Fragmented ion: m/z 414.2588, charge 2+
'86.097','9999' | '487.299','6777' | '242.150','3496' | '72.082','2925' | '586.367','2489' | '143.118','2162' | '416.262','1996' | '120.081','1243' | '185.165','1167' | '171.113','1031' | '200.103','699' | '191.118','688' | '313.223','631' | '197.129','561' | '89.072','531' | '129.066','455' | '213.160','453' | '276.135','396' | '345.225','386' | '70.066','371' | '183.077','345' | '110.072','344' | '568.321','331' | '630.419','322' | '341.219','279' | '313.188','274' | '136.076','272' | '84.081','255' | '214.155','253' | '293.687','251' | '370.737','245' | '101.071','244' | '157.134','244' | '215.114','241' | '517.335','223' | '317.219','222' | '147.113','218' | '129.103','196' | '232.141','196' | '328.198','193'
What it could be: {"AGLVAALRG": "99%"}
PTMs: none | Calculated mass: 826.5025 Da | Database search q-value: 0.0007 | Protein match: SDR family oxidoreductase (H16_A1536, Q0KBF3) | Taxon: Cupriavidus necator | Observed mass: 826.503 Da | Stretches of unproven order: A1-G2, R8-G9
Identified fragments:
'86.097','9999' L/I immonium | '487.299','6777' y5 | '242.150','3496' b3 | '72.082','2925' V immonium | '586.367','2489' y6 | '143.118','2162' GL-28 internal | '416.262','1996' y4 | '120.081','1243' ? | '185.165','1167' LV-28 internal | '171.113','1031' GL internal | '200.103','699' ? | '191.118','688' ? | '313.223','631' a4 | '197.129','561' ? | '89.072','531' ? | '129.066','455' b2 | '213.160','453' LV internal | '276.135','396' ? | '345.225','386' y3 | '70.066','371' ? | '183.077','345' ? | '110.072','344' ? | '568.321','331' ? | '630.419','322' ? | '341.219','279' b4 | '313.188','274' ? | '136.076','272' ? | '84.081','255' ? | '214.155','253' a3 | '293.687','251' y6(2+) | '370.737','245' ? | '101.071','244' a2 | '157.134','244' ? | '215.114','241' y2-17 | '517.335','223' ? | '317.219','222' ? | '147.113','218' ? | '129.103','196' ? | '232.141','196' y2 | '328.198','193' y3-17

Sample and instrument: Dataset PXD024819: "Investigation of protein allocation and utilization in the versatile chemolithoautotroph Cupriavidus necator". Species sampled: Cupriavidus necator H16. The study asks how the chemolithoautotroph Cupriavidus necator H16 allocates its proteome across growth conditions. Cells were grown in chemostats limited by fructose, formate, succinate or ammonium, with the dilution (growth) rate raised stepwise from 0.05 to 0.25 per hour. Steady-state proteomes were quantified label-free and used to constrain a resource balance analysis model. Conditions of this sample: strain: H16 (DSM 428); genome: GCA_000009285.2; material: whole cells; setting: chemostat steady state; medium: minimal medium, ammonium limitation (fructose carbon source); dilution rate: 0.25 per hour. The protein sample was treated with trypsin for digestion. Acquired on Q Exactive HF with HCD.